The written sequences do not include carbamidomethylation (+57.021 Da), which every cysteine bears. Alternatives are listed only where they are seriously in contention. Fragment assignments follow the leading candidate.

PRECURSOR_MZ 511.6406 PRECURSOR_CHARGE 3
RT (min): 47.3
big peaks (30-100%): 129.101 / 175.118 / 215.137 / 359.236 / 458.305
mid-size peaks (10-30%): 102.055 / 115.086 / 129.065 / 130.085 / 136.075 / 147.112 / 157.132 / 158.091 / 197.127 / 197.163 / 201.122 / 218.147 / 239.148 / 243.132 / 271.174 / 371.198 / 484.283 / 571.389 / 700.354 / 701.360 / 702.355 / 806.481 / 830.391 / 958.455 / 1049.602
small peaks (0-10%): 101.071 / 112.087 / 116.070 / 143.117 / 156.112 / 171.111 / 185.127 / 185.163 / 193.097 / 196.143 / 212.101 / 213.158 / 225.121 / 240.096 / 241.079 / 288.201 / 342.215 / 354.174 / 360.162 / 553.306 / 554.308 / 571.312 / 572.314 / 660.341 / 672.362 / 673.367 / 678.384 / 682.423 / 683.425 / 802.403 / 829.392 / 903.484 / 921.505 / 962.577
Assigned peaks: y(1) +K (147.11) | y(2) +A (218.15) | y(7) (806.48) | y(9) +GV (962.58) | y(10) +S (1049.60) | y(1)-H2O (129.10) | y(1)-NH3 (130.09) | y(2)-NH3 (201.12) | b(5)-NH3 (554.31) | imm. E (102.06) | imm. R-NH3 (112.09) | imm. Y (136.08)
Top hit: KLEISGVGYRVLAK
Probability: 90%
Runners-up: none found
Modified residues: none
Monoisotopic mass: 1531.9086 Da
Mass error: -5.6 ppm
Intensity explained: 32%
Bonds covered: 5 of 13
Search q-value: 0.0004
Neutral mass: 1531.900 Da
Order not fixed by the main ion series: K1-I4, G6-V7, G8-L12

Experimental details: The sample material stems from Streptomyces coelicolor A3(2). Recorded for this sample: strain: A3(2); material: 70S ribosome fraction; genotype: wblC deletion mutant; treatment: tetracycline; dose: 0.25 µg/ml; time: 2 h. The peptides come from proteins digested with trypsin. Data were collected with HCD fragmentation on Q Exactive.